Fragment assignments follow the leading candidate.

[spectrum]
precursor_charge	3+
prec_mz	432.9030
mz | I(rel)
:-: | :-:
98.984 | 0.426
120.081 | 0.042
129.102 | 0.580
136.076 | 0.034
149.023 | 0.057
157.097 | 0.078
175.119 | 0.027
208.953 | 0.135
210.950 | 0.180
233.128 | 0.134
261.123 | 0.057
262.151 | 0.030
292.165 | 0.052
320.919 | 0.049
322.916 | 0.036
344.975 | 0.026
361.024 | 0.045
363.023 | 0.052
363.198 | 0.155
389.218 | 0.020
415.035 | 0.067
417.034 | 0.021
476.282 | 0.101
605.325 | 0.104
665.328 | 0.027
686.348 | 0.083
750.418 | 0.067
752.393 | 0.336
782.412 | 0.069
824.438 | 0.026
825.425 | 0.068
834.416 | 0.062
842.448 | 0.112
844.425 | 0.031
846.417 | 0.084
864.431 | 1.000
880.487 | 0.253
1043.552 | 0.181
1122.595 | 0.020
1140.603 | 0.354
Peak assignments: 175.119 y1 +R, 262.151 y2 +S, 363.198 y3 +T, 476.282 y4 +I, 605.325 y5 +E, 752.393 y6 +F, 880.487 y7 +K, 1043.552 y8 +Y, 1140.603 y9 +P, 157.097 b2 +GV, 129.102 a2, 233.128 internal-PY-CO, 261.123 internal-PY, 292.165 internal-YK, 389.218 internal-PYK, 665.328 internal-PYKFE, 120.081 F immonium, 136.076 Y immonium
Sequence: GVPYKFEITSR
Estimated probability: 99%
Modified residues: none; Monoisotopic mass: 1295.6874 Da; Precursor error: -0.2 ppm; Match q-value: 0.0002; Protein match: Putative heme-copper oxidase subunit II (coxB, A0A060HPG5); Position in protein: 70-80; Taxon: Nitrososphaera viennensis; Observed mass: 1295.687 Da; Order not shown by the fragments: G1-V2

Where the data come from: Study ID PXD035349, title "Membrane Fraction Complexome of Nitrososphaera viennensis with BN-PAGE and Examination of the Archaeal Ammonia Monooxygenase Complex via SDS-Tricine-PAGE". The specimen is from Nitrososphaera viennensis EN76. Recorded for this sample: strain: EN76; material: membrane fraction; medium: freshwater medium with ammonium chloride and pyruvate; setting: continuous bioreactor culture; extract: n-dodecyl-beta-D-maltoside solubilised membrane proteins, gel bands. Digestion enzyme: trypsin. Spectra were acquired on Q Exactive HF. Peaks come from MaxQuant's processed lists, in which most multiply charged fragments are given as 1+.